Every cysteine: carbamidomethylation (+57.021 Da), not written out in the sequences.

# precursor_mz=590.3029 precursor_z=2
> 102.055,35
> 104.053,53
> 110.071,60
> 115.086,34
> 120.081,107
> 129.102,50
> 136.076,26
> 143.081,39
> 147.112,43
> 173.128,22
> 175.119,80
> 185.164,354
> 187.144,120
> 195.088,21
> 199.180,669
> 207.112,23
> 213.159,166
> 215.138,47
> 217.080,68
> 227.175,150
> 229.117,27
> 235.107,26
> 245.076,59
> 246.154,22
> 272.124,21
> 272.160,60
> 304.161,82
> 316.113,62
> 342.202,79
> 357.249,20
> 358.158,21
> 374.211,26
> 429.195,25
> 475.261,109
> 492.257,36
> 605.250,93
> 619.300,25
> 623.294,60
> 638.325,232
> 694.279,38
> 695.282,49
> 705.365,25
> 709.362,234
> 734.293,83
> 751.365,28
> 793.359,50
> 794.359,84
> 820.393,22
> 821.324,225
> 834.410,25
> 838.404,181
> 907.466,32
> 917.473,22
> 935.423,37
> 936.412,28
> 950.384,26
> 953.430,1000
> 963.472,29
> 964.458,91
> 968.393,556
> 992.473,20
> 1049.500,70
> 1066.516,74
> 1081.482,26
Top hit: LIDEAYTQAR (very high)
Modified residues: none
Molecular formula: C51H82N14O18
Calculated monoisotopic mass: 1178.5932 Da
Mass error: -1.6 ppm
Cleavages seen: 9 of 9
Measured neutral mass: 1178.591 Da
Fragment ions:
> 102.055,35 [imm(E)]
> 104.053,53 [?]
> 110.071,60 [?]
> 115.086,34 [?]
> 120.081,107 [?]
> 129.102,50 [?]
> 136.076,26 [imm(Y)]
> 143.081,39 [?]
> 147.112,43 [?]
> 173.128,22 [?]
> 175.119,80 [y1+]
> 185.164,354 [?]
> 187.144,120 [?]
> 195.088,21 [?]
> 199.180,669 [a2+]
> 207.112,23 [int. AY-CO]
> 213.159,166 [?]
> 215.138,47 [?]
> 217.080,68 [int. DE-CO]
> 227.175,150 [b2+]
> 229.117,27 [int. ID]
> 235.107,26 [int. AY]
> 245.076,59 [int. DE]
> 246.154,22 [y2+]
> 272.124,21 [?]
> 272.160,60 [?]
> 304.161,82 [?]
> 316.113,62 [int. DEA]
> 342.202,79 [b3+]
> 357.249,20 [?]
> 358.158,21 [int. IDE]
> 374.211,26 [y3+]
> 429.195,25 [int. IDEA]
> 475.261,109 [y4+]
> 492.257,36 [?]
> 605.250,93 [?]
> 619.300,25 [?]
> 623.294,60 [?]
> 638.325,232 [y5+]
> 694.279,38 [?]
> 695.282,49 [?]
> 705.365,25 [?]
> 709.362,234 [y6+]
> 734.293,83 [?]
> 751.365,28 [?]
> 793.359,50 [?]
> 794.359,84 [?]
> 820.393,22 [y7-H2O+]
> 821.324,225 [?]
> 834.410,25 [?]
> 838.404,181 [y7+]
> 907.466,32 [?]
> 917.473,22 [?]
> 935.423,37 [y8-H2O+]
> 936.412,28 [y8-NH3+]
> 950.384,26 [?]
> 953.430,1000 [y8+]
> 963.472,29 [?]
> 964.458,91 [?]
> 968.393,556 [?]
> 992.473,20 [?]
> 1049.500,70 [?]
> 1066.516,74 [y9+]
> 1081.482,26 [?]
Probably mixed in: VIFSEGEDER [z=2] - b2+ 213.16, y2+ 304.16, y5+ 605.25, y6+ 734.29, y7+ 821.32, y8+ 968.39, y9+ 1081.48

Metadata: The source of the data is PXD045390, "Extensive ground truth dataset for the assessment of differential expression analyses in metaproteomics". Proteolytic enzyme: trypsin. Acquisition: HCD on Orbitrap Exploris 480.